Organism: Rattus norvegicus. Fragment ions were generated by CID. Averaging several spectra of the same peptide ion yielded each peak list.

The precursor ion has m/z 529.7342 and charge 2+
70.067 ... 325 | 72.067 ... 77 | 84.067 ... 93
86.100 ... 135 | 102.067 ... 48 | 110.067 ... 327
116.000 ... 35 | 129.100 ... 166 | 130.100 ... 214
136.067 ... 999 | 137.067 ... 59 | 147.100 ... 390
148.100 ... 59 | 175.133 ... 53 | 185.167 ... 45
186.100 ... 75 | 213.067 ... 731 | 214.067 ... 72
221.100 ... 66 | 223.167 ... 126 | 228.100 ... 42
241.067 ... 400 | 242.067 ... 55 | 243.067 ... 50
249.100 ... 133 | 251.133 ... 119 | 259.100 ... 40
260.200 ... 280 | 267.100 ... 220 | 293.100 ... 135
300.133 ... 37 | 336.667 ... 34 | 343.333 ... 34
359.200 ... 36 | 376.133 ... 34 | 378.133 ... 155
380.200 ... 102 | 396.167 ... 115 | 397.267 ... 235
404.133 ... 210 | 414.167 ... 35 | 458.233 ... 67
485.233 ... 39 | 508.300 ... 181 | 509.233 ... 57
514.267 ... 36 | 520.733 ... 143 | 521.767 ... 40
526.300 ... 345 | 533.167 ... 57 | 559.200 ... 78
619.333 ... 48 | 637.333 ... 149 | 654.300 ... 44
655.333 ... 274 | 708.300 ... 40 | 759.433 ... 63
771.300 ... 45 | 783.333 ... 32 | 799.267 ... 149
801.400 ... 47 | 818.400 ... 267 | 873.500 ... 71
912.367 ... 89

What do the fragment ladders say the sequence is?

The precursor ion at m/z 529.7342 carries charge 2+, so its neutral mass is 1057.454 Da.

The y ions, taken from the C-terminus, build up from water plus a proton (19.018):
y2 260.200: +241.182 = a gap consistent with K + L/I
y3 397.267: +137.067 = H
y4 526.300: +129.033 = E
y5 655.333: +129.033 = E
y6 818.400: +163.067 = Y
From the end of the y ladder to the whole peptide (MH+): 240.06 = a gap consistent with C + H

b series, N-terminal end first, starting from the mass of a proton (1.007):
b2 241.067: +240.060 = a gap consistent with C + H
b3 404.133: +163.066 = Y
b4 533.167: +129.034 = E
b6 799.267: +266.100 = a gap consistent with E + H
b7 912.367: +113.100 = L/I
From the end of the b ladder to the whole peptide (MH+, less water): 128.08 = K

What the steps support is {240.060}YEEHLK; they leave the rest open. I and L are not distinguished.

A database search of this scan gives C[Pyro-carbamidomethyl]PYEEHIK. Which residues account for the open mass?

240.060: C[Pyro-carbamidomethyl]P, 240.057 by calculation
The whole peptide comes to 1057.454 Da, against 1057.454 measured.

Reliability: 0.99
Assigned peaks: {"y2 +IK": 260.20, "y3 +H": 397.27, "y4 +E": 526.30, "y5 +E": 655.33, "y6 +Y": 818.40, "y7++ +P": 458.23, "b2 +C[Pyro-carbamidomethyl]P": 241.07, "b3 +Y": 404.13, "b4 +E": 533.17, "b6 +EH": 799.27, "b7 +I": 912.37, "y1-H2O": 129.10, "y4-H2O": 508.30, "y5-H2O": 637.33, "y6-NH3": 801.40, "a2": 213.07, "a3": 376.13, "p-H2O++": 520.73, "int EHI": 380.20, "int EEHI": 509.23, "immonium P": 70.07, "a2 M+1": 214.07, "b2 M+1": 242.07}